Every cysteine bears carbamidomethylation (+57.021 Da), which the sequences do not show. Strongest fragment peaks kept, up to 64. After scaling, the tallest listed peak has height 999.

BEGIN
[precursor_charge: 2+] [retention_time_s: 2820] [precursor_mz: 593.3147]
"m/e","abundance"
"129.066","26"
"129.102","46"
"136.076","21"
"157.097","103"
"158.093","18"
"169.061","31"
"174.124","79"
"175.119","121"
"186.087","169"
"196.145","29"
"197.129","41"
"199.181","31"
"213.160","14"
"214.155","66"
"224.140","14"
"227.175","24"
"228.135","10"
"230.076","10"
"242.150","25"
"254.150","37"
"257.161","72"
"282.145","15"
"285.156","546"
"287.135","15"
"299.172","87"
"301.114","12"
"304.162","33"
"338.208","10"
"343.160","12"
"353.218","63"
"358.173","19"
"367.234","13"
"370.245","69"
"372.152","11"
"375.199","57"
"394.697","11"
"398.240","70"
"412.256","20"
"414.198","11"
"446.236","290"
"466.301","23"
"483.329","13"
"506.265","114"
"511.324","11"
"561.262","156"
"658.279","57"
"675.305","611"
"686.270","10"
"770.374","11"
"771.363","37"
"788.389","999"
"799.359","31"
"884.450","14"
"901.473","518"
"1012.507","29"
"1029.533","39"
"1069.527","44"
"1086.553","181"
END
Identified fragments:
a2+ 129.102
b2+ 157.097
y1-NH3+ 158.093
y1+ 175.119
internal GQ 186.087
internal IL-CO 199.181
internal QI-CO 214.155
internal IL 227.175
internal LN 228.135
internal ND 230.076
internal QI 242.150
a3+ 257.161
b3+ 285.156
y2-NH3+ 287.135
internal GQI 299.172
internal NDA 301.114
y2+ 304.162
internal LND 343.160
y3-NH3+ 358.173
a4+ 370.245
internal NDAA 372.152
y3+ 375.199
y7++ 394.697
b4+ 398.240
internal GQIL 412.256
internal LNDA 414.198
y4+ 446.236
a5+ 483.329
y9-H2O++ 506.265
b5+ 511.324
y5+ 561.262
y6-NH3+ 658.279
y6+ 675.305
y7-H2O+ 770.374
y7-NH3+ 771.363
y7+ 788.389
y8-NH3+ 884.450
y8+ 901.473
y9-NH3+ 1012.507
y9+ 1029.533
y10-NH3+ 1069.527
y10+ 1086.553
ID: VGQILNDAAER
Conf.: 0.99
Mods: none | Chemical formula: C49H84N16O18 | Theoretical neutral mass: 1184.6149 Da | Error: -0.1 ppm | Bonds covered: 10 of 10 | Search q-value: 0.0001

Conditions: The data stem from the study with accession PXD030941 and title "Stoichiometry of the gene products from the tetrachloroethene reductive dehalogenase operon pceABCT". The sample material stems from Dehalobacter restrictus. Proteins were subjected to digestion with trypsin. MS instrument: Orbitrap Exploris 480 | fragmentation: HCD.